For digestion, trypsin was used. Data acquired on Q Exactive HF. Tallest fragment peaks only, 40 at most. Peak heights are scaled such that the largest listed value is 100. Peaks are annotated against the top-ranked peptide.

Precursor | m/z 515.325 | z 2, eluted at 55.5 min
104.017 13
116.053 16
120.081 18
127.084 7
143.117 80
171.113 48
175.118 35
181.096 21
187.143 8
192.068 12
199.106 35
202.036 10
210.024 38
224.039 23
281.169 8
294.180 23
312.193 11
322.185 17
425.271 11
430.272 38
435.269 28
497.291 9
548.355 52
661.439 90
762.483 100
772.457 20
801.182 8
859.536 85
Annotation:
y1	175.118
y2	322.185
y3	435.269
y4	548.355
y5	661.439
y6	762.483
y7	859.536
y7++	430.272
b2	171.113
a2	143.117
int. PT-H2O	181.096
int. PT	199.106
int. IPT-H2O	294.180
int. IPT	312.193
int. IPTL	425.271
immonium F	120.081
Top hit: GIPTLLLFR [confident, 99%]
Cleavages seen: 7 of 8 | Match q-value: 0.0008 | Precursor neutral mass: 1028.635 Da | Residues whose order the peaks leave open: G1-I2